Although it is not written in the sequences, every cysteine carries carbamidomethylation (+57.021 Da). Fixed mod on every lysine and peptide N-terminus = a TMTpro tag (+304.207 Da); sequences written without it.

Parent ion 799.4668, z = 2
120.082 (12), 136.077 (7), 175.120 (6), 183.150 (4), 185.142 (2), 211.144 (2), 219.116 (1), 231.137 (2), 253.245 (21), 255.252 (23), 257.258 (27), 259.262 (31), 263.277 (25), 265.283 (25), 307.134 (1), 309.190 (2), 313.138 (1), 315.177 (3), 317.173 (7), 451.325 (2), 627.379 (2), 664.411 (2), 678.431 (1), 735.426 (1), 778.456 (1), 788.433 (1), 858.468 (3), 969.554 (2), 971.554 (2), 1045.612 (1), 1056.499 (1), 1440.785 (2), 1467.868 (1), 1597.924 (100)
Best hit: TFSFAIPLIER (fairly high)
Molecular formula: C70[13C]7H121N15[15N]2O19 | Theoretical neutral mass: 1596.9200 Da | Error: -0.6 ppm | Backbone bonds with an ion: 4 of 10 | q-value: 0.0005 | Neutral mass: 1596.919 Da | Order taken from the database: T1-F2, S3-A5, P7-E10
Peak labels: {"120.08": "Imm-F", "175.12": "y1", "627.38": "y5", "858.47": "b5", "971.55": "b6", "1045.61": "y9", "1597.92": "p"}

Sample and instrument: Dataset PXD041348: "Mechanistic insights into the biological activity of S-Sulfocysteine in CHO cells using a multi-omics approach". The sample was sourced from Cricetulus griseus. Proteins were cut into peptides with trypsin. The instrument in this experiment was timsTOF Pro.